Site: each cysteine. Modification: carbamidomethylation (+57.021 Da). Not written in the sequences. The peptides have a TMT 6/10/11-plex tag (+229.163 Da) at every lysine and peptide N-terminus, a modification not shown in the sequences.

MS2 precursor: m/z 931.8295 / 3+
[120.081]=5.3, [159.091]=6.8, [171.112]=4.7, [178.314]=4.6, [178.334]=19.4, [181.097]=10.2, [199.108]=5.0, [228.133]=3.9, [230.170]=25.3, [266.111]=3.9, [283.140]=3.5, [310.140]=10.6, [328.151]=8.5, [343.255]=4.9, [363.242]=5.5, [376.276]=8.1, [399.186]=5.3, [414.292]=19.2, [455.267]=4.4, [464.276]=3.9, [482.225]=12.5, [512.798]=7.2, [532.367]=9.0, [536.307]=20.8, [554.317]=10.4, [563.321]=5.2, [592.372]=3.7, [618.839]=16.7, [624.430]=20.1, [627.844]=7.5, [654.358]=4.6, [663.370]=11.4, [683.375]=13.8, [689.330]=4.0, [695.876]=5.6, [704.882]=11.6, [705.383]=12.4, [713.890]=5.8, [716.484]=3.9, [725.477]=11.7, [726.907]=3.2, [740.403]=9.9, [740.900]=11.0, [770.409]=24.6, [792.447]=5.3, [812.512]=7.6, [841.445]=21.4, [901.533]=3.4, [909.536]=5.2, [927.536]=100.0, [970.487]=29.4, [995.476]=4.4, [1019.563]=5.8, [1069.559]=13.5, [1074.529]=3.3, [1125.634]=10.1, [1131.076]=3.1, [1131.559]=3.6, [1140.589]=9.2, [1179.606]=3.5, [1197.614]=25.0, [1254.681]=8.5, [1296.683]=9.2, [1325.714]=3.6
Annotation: 120.081 imm. F; 171.112 AV internal; 181.097 PT-H2O internal; 199.108 PT internal; 228.133 AVG internal; 230.170 intact tag; 310.140 PTE-H2O internal; 328.151 PTE internal; 343.255 b1; 399.186 PTEA internal; 414.292 b2; 536.307 y2; 624.430 b4; 683.375 y3; 725.477 b5; 770.409 y4; 812.512 b6; 841.445 y5; 927.536 b7; 970.487 y6; 1069.559 y7; 1125.634 b9; 1140.589 y8; 1179.606 y9-H2O; 1197.614 y9; 1254.681 b10; 1296.683 y10; 1325.714 b11
Best candidate: LAPITSDPTEATAVGAVEASFKC
Match confidence: 99%
Modifications: only the fixed ones
Molecular formula: C117[13C]8H203N27[15N]2O40S
Calculated monoisotopic mass: 2792.4672 Da
Error: -0.2 ppm
Explained intensity: 64%
Species: Homo sapiens
Observed mass: 2792.467 Da

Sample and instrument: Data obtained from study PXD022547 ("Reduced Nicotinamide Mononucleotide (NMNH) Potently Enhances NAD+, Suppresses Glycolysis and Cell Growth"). The sample was prepared from Homo sapiens. Recorded for this sample: material: cultured cells. Proteolysis: trypsin. The mass spectrometer used was Orbitrap Fusion Lumos, with HCD as the fragmentation method.